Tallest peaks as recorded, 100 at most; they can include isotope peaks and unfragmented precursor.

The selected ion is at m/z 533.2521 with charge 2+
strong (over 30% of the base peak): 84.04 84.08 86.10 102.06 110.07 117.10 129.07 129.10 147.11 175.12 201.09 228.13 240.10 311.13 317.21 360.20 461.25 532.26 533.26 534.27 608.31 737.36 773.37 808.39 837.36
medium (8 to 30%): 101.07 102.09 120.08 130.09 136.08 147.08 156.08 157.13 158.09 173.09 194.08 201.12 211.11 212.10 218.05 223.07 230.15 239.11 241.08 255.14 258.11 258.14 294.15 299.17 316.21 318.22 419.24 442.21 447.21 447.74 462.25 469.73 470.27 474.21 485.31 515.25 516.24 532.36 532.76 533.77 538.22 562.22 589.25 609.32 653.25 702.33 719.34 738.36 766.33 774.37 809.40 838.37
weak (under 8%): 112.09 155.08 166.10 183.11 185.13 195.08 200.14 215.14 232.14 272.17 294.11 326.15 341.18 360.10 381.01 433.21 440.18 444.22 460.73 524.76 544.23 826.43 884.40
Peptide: EQAEFTGQR
Certainty: very high, 99%
Mods: none
Elemental formula: C44H68N14O17
Intensity explained: 30%
Protein's organism: Danio rerio
Measured neutral mass: 1064.490 Da
Identified fragments: immonium E-H2O (84.04), immonium Q (101.07), a1 (102.06), immonium R-NH3 (112.09), immonium F (120.08), y1-NH3 (158.09), y1 (175.12), b2-H2O (240.10), b2-NH3 (241.08), b2 (258.11), b3-H2O (311.13), y3 (360.20), b4-H2O (440.18), y4-NH3 (444.22), y4 (461.25), y4 isotope (462.25), y5 (608.31), y5 isotope (609.32), y6-H2O (719.34), y6 (737.36), y6 isotope (738.36), y7 (808.39), y7 isotope (809.40)
Further peaks fit a co-eluting peptide: VQALDDEM[Oxidation]K [z=2] - y1 (147.11), b2 (228.13), y2 (294.15), b3 (299.17), y4 (538.22), y5 (653.25), y6 (766.33), y7 (837.36)

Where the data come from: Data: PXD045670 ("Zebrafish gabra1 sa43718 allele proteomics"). Source organism: Danio rerio. Recorded for this sample: material: whole brain homogenate. The digest was prepared with trypsin. Which instrument? Q Exactive.